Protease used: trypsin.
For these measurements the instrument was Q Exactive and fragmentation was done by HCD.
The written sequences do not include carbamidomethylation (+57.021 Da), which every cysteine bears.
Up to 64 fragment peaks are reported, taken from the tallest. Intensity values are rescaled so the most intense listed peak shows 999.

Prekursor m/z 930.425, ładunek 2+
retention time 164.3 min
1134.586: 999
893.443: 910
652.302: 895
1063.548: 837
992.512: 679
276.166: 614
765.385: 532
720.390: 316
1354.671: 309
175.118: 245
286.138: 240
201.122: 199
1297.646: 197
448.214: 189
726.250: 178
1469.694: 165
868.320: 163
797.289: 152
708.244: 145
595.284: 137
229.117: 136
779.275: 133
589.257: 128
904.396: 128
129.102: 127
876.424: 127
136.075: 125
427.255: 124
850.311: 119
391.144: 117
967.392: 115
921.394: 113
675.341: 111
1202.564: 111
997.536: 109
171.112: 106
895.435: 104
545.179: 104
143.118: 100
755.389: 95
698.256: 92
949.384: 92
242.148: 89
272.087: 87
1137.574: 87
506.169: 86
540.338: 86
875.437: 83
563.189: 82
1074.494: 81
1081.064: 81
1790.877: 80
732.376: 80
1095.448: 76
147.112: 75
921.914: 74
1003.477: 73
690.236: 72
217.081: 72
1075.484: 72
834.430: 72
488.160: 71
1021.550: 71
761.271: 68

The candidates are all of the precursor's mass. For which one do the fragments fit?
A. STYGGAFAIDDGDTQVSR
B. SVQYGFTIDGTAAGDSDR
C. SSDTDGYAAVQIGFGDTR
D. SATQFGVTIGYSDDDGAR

C = SSDTDGYAAVQIGFGDTR. The counts of b and y ions that match are 1 for A, 1 for B, 21 for C and 1 for D.

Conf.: 0.99
Ion assignments: Y immonium = 136.075 | int(AV-CO) = 143.118 | int(AV) = 171.112 | y1 = 175.118 | int(DT) = 217.081 | int(QI) = 242.148 | b3-H2O = 272.087 | y2 = 276.166 | b4 = 391.144 | y4 = 448.214 | b5-H2O = 488.160 | b5 = 506.169 | b6-H2O = 545.179 | b6 = 563.189 | y5 = 595.284 | y6 = 652.302 | a7 = 698.256 | b7-H2O = 708.244 | b7 = 726.250 | y7 = 765.385 | b8-H2O = 779.275 | b8 = 797.289 | b9-H2O = 850.311 | b9 = 868.320 | y8-H2O = 875.437 | y8-NH3 = 876.424 | y8 = 893.443 | precursor-NH3++ = 921.914 | b10-H2O = 949.384 | b10 = 967.392 | y9 = 992.512 | y10 = 1063.548 | b11 = 1095.448 | y11 = 1134.586 | y12 = 1297.646 | y13 = 1354.671 | y14 = 1469.694